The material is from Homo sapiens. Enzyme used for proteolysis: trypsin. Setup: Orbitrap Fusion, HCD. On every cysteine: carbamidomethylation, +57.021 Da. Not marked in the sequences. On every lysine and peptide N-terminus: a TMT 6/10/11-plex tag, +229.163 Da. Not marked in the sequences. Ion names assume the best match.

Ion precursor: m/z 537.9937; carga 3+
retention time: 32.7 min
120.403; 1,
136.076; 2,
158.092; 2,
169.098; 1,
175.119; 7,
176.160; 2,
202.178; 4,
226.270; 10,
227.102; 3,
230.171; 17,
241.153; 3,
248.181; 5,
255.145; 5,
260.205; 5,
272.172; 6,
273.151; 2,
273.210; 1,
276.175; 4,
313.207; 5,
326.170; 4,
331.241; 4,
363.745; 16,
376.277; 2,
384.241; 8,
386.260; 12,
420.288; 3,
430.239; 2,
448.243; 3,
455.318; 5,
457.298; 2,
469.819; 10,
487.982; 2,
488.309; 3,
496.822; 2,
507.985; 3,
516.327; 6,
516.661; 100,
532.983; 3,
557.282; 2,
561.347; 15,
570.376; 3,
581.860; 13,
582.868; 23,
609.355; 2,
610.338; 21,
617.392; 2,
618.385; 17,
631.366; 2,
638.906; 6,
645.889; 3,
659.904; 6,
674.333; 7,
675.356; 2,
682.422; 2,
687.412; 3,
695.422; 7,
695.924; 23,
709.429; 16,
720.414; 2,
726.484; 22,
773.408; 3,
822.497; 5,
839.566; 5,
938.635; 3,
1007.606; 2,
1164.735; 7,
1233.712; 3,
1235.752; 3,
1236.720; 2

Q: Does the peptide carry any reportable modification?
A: Yes. Modification entry: oxidation on M1.

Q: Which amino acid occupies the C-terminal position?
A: Arginine [R].

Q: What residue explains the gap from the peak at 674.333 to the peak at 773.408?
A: Delta = 99.075; match: valine (V) (residue mass 99.068).

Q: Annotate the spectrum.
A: precursor-CH4SO+++ 516.661, y8++ 582.868, y4 726.484, b4-CH4SO 610.338, whole tag 230.171, y9++ 618.385, y4++ 363.745, y6++ 469.819, b2-CH4SO 384.241, b4 674.333, y8 1164.735, y1 175.119, y2 272.172, y2-NH3 255.145, y5 839.566, b6-CH4SO 822.497, internal PEV 326.170, y5++ 420.288, y9 1235.752, b5 773.408, y6 938.635, b2 448.243, b2-H2O 430.239, y1-NH3 158.092

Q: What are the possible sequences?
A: M[+15.9949]APEVLPKPR
Est. probability: 99%

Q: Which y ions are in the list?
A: y1, y2, y4, y5, y6, y8 and y9.

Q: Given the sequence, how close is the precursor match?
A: The m/z calculates to 537.9934, so the error is +0.6 ppm.